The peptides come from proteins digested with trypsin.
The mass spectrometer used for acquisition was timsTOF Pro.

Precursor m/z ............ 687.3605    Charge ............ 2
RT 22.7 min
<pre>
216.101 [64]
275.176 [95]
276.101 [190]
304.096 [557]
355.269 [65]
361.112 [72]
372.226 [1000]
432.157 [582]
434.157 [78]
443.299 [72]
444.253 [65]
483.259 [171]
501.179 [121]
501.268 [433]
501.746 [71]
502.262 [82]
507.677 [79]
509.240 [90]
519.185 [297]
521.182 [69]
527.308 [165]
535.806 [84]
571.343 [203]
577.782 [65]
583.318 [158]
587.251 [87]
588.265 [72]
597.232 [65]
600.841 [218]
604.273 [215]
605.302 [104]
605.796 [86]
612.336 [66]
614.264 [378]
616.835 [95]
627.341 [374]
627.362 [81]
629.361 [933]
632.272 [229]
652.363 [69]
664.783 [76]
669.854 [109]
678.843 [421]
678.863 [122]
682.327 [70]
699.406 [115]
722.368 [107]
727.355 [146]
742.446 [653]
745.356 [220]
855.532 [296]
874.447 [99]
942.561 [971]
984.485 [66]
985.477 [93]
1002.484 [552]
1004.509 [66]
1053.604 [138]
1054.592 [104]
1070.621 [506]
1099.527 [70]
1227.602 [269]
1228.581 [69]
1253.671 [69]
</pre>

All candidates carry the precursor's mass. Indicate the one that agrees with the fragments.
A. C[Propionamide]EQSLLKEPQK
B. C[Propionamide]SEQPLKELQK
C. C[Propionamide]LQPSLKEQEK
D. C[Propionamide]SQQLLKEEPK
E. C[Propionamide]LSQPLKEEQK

Final answer: A, C[Propionamide]EQSLLKEPQK.

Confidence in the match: 99%
Labelled peaks: a2 276.10, b2 304.10, int(LLK) 355.27, y3 372.23, b3 432.16, y4-H2O 483.26, b4-H2O 501.18, y4 501.27, b8^2 501.75, b4 519.19, y9-NH3^2 527.31, a5 604.27, b10-H2O^2 605.30, b10-NH3^2 605.80, y5-NH3 612.34, b5-H2O 614.26, y5 629.36, b5 632.27, precursor-NH3^2 678.84, y6 742.45, b6 745.36, y7 855.53, y8 942.56, b8-H2O 984.49, b8-NH3 985.48, b8 1002.48, y9-NH3 1053.60, y9 1070.62, b10 1227.60